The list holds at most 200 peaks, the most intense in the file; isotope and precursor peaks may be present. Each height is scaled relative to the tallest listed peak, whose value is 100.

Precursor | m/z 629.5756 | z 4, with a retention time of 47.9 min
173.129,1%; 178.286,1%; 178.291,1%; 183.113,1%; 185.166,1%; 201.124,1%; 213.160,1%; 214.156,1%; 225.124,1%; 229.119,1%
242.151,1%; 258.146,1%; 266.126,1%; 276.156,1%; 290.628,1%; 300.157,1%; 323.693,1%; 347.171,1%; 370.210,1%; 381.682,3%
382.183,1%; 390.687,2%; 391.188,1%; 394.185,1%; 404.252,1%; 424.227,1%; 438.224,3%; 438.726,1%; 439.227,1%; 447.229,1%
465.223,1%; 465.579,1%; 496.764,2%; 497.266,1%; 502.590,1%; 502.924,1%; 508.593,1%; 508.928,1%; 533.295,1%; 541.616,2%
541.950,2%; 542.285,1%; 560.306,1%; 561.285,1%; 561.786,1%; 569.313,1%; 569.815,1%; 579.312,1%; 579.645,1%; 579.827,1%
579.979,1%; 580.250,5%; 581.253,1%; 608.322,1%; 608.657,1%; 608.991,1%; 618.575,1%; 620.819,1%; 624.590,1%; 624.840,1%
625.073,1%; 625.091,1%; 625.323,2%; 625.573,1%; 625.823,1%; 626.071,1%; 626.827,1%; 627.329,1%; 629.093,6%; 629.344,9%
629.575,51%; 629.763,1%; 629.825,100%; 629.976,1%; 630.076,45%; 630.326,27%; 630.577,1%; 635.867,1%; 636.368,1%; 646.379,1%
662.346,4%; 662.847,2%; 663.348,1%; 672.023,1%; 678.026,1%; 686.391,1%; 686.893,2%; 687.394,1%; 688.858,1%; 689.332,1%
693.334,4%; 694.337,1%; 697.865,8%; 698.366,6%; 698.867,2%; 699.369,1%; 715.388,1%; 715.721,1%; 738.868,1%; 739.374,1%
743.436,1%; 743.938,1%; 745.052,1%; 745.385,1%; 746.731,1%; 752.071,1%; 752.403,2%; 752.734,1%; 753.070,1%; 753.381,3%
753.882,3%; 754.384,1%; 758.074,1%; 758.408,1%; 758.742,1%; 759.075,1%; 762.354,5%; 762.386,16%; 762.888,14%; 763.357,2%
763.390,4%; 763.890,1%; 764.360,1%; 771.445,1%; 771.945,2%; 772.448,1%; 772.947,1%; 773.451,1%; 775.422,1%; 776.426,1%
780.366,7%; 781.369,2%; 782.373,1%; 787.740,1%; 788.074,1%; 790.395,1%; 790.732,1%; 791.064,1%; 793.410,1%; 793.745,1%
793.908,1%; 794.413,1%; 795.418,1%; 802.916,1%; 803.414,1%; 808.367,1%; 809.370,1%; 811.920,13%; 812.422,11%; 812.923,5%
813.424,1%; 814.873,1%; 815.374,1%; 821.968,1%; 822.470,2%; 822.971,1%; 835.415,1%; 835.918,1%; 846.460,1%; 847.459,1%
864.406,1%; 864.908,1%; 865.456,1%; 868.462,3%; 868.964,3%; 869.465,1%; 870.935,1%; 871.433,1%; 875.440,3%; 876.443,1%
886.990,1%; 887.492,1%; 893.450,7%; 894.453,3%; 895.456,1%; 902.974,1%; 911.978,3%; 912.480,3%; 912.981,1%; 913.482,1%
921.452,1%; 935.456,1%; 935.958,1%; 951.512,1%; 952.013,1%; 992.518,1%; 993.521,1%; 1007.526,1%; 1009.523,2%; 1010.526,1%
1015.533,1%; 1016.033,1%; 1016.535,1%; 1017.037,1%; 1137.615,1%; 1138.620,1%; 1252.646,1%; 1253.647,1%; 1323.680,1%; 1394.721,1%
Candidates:
* HQQADLSLVEAADKYAELEKEK (prob. 0.99)
Monoisotopic mass: 2514.2602 Da
Share of listed intensity explained: 88%
Organism: Escherichia coli
Measured neutral mass: 2514.273 Da
Order not shown by the fragments: none
Labelled peaks:
- 173.129: internal LS-CO
- 183.113: internal LS-H2O
- 185.166: internal LV-CO
- 201.124: internal LS
- 213.160: internal LV
- 229.119: internal DL
- 258.146: y(2)-H2O
- 266.126: b(2)
- 276.156: y(2)
- 290.628: b(5)^2+
- 300.157: internal ADL
- 323.693: y(5)^2+
- 347.171: b(6)^2+
- 381.682: b(7)-H2O^2+
- 382.183: b(7)-H2O^2+ M+1
- 390.687: b(7)^2+
- 391.188: b(7)^2+ M+1
- 394.185: b(3)
- 404.252: y(3)
- 438.224: b(8)-H2O^2+
- 438.726: b(8)-H2O^2+ M+1
- 439.227: b(8)-H2O^2+ M+2
- 447.229: b(8)^2+
- 465.223: b(4)
- 465.579: y(12)^3+
- 496.764: b(9)^2+
- 497.266: b(9)^2+ M+1
- 508.593: y(13)^3+
- 508.928: y(13)^3+ M+1
- 533.295: y(4)
- 541.616: y(14)^3+
- 541.950: y(14)^3+ M+1
- 542.285: y(14)^3+ M+2
- 560.306: y(9)-H2O^2+
- 561.285: b(10)^2+
- 561.786: b(10)^2+ M+1
- 569.313: y(9)^2+
- 569.815: y(9)^2+ M+1
- 579.312: y(15)^3+
- 579.645: y(15)^3+ M+1
- 579.979: y(15)^3+ M+2
- 580.250: b(5)
- 581.253: b(5) M+1
- 608.322: y(16)^3+
- 608.657: y(16)^3+ M+1
- 608.991: y(16)^3+ M+2
- 625.073: p-H2O^4+
- 625.323: p-NH3^4+
- 625.573: p-NH3^4+ M+1
- 625.823: p-NH3^4+ M+2
- 626.071: p-NH3^4+ M+3
- 626.827: y(10)^2+
- 627.329: y(10)^2+ M+1
- 629.575: p^4+
- 629.825: p^4+ M+1
- 630.076: p^4+ M+2
- 630.326: p^4+ M+3
- 646.379: y(5)
- 662.346: y(11)^2+
- 662.847: y(11)^2+ M+1
- 663.348: y(11)^2+ M+2
- 688.858: y(12)-H2O^2+
- 693.334: b(6)
- 694.337: b(6) M+1
- 697.865: y(12)^2+
- 698.366: y(12)^2+ M+1
- 698.867: y(12)^2+ M+2
- 699.369: y(12)^2+ M+3
- 753.381: y(13)-H2O^2+
- 753.882: y(13)-H2O^2+ M+1
- 754.384: y(13)-H2O^2+ M+2
- 762.354: b(7)-H2O
- 762.386: y(13)^2+
- 762.888: y(13)^2+ M+1
- 763.357: b(7)-H2O M+1
- 763.390: y(13)^2+ M+2
- 763.890: y(13)^2+ M+3
- 764.360: b(7)-H2O M+2
- 775.422: y(6)
- 776.426: y(6) M+1
- 780.366: b(7)
- 781.369: b(7) M+1
- 782.373: b(7) M+2
- 790.395: b(21)^3+
- 790.732: b(21)^3+ M+1
- 791.064: b(21)^3+ M+2
- 793.410: y(21)^3+
- 793.745: y(21)^3+ M+1
- 802.916: y(14)-H2O^2+
- 803.414: y(14)-H2O^2+ M+1
- 811.920: y(14)^2+
- 812.422: y(14)^2+ M+1
- 812.923: y(14)^2+ M+2
- 813.424: y(14)^2+ M+3
- 835.415: b(15)^2+
- 835.918: b(15)^2+ M+1
- 846.460: y(7)
- 847.459: y(7) M+1
- 865.456: a(8)
- 868.462: y(15)^2+
- 868.964: y(15)^2+ M+1
- 869.465: y(15)^2+ M+2
- 870.935: b(16)^2+
- 871.433: b(16)^2+ M+1
- 875.440: b(8)-H2O
- 876.443: b(8)-H2O M+1
- 893.450: b(8)
- 894.453: b(8) M+1
- 895.456: b(8) M+2
- 902.974: y(16)-H2O^2+
- 911.978: y(16)^2+
- 912.480: y(16)^2+ M+1
- 912.981: y(16)^2+ M+2
- 913.482: y(16)^2+ M+3
- 935.456: b(17)^2+
- 935.958: b(17)^2+ M+1
- 992.518: b(9)
- 993.521: b(9) M+1
- 1009.523: y(8)
- 1010.526: y(8) M+1
- 1137.615: y(9)
- 1138.620: y(9) M+1
- 1252.646: y(10)
- 1253.647: y(10) M+1
- 1323.680: y(11)
- 1394.721: y(12)

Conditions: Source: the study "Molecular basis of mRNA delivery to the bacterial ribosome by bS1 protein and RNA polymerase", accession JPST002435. The sample was sourced from Escherichia coli. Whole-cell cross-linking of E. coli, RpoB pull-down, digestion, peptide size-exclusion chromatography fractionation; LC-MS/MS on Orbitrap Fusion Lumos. Sample conditions: fraction: peptide SEC fraction 8. Proteolysis was carried out with trypsin. How were the spectra acquired? On Orbitrap Fusion Lumos, using HCD.